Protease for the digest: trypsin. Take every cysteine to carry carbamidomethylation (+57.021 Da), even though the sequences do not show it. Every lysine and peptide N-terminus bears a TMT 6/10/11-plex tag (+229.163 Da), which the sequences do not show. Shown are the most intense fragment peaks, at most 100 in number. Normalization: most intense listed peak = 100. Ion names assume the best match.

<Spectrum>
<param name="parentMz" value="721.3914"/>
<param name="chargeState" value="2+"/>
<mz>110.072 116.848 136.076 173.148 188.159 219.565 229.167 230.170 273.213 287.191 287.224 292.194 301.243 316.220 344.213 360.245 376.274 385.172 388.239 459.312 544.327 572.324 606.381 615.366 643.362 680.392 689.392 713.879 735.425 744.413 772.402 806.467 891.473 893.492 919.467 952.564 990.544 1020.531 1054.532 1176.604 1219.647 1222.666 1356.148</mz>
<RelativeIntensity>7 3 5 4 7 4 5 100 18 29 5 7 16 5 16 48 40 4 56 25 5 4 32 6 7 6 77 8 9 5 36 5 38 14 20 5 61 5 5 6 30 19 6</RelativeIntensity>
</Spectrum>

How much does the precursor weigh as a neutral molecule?
Neutral mass = 2 × (m/z − 1.00728) = 1440.768 Da.

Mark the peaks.
tag ion 230.17; b1 287.19; a2 360.25; y1 376.27; int(PSAE) 385.17; b2 388.24; y2-CH4SO 459.31; a4 544.33; b4 572.32; y3-CH4SO 606.38; a5 615.37; b5 643.36; parent-CH4SO^2+ 689.39; y4-CH4SO 735.43; b6 772.40; a7 891.47; y6-CH4SO 893.49; b7 919.47; y7-CH4SO 990.54; y7 1054.53

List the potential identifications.
GTPSAEFM(+15.99)K [0.99]

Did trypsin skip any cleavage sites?
Missed sites: 0.